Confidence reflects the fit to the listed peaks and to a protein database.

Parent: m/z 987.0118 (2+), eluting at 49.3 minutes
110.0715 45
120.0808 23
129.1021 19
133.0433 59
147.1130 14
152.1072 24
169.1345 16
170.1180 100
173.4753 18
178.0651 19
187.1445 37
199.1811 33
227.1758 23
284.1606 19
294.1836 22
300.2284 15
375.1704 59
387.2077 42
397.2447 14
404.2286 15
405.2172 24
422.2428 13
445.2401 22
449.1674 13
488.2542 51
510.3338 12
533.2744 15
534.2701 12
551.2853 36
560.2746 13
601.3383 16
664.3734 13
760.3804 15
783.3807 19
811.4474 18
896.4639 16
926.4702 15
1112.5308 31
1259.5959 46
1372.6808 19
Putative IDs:
1. LLC[Carbamidomethyl]K[hydroxyisobutyryl]IFGEDFIEQFK: 90%
Mods: carbamidomethylation on C3 and hydroxyisobutyrylation on K4; Elemental formula: C93H141N19O26S; Explained intensity: 54%; Bond coverage: 12 of 14; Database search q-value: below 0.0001; Neutral mass: 1972.009 Da
Identified fragments: imm(F) = 120.0808, y1-H2O = 129.1021, imm(C(cam)) = 133.0433, y1 = 147.1130, a2 = 199.1811, b2 = 227.1758, y2 = 294.1836, b3 = 387.2077, y3-H2O = 404.2286, y3-NH3 = 405.2172, y3 = 422.2428, int. FGED = 449.1674, int. LC[Carbamidomethyl]K[hydroxyisobutyryl] = 488.2542, y4-H2O = 533.2744, y4 = 551.2853, b4 = 601.3383, y5 = 664.3734, y6 = 811.4474, y7 = 926.4702, y9 = 1112.5308, y10 = 1259.5959, y11 = 1372.6808

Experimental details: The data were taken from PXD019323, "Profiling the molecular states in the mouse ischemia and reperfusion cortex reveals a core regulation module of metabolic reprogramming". Organism of origin: Mus musculus. The sample was digested using trypsin. Acquisition details: instrument Q Exactive Plus, fragmentation HCD.